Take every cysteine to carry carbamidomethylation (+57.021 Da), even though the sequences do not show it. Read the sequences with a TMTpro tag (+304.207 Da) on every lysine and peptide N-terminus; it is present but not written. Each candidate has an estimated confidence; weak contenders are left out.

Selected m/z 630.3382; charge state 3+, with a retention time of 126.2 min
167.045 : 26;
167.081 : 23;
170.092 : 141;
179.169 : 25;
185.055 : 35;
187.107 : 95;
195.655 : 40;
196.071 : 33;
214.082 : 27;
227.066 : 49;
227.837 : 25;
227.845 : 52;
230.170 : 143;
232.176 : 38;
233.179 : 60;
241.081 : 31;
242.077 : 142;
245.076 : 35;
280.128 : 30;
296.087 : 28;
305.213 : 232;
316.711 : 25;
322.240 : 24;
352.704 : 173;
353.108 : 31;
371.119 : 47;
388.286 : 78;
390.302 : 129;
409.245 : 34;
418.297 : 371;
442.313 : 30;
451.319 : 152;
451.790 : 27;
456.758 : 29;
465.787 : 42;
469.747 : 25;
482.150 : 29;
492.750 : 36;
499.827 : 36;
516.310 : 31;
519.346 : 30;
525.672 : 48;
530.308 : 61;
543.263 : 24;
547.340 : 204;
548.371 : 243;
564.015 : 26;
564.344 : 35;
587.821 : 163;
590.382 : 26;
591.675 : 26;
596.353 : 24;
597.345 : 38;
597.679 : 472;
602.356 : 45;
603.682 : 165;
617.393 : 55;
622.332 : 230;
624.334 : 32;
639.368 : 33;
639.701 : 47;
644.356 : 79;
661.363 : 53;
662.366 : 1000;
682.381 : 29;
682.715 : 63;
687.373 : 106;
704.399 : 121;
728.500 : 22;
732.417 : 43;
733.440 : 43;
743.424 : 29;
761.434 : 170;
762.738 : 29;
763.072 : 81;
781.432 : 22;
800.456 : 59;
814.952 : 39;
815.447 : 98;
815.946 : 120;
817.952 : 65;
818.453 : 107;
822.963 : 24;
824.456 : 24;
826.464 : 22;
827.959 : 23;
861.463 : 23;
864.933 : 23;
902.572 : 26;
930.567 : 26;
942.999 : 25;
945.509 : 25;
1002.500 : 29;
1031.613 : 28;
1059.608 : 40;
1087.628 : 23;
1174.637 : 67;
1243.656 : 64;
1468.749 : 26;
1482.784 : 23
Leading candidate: RAGDLLEDS(ph)PK (prob. 99%)
Mods: phosphorylation on S9; Precursor error: -1.3 ppm; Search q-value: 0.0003; Source protein: Hepatoma-derived growth factor (HDGF, P51858); Protein's organism: Homo sapiens; Order not fixed by the main ion series: R1-D4
Fragment assignments: parent-H3PO4 3+ (597.679), y2 (548.371), cleaved tag (305.213), b9-H3PO4 2+ (622.332), b4 2+ (352.704), b8 2+ (587.821), y1 (451.319), b4 (704.399), b4-NH3 (687.373), b8 (1174.637), b9-H3PO4 (1243.656), b7 2+ (530.308), b5-NH3 (800.456), y3-H3PO4 (617.393), y4-H3PO4 (732.417), b6 2+ (465.787), b7 (1059.608), b5 2+ (409.245), parent-H2O 3+ (624.334), a7 (1031.613), b6 (930.567), a6 (902.572), y5-H3PO4 (861.463), y7-H3PO4 (1087.628)

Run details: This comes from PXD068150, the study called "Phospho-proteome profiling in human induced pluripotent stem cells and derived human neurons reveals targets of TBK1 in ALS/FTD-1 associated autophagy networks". Species sampled: Homo sapiens. Experimental condition: method: TMTpro 18-plex, Orbitrap HCD MS2. The proteins underwent trypsin digestion. Frag. method: HCD.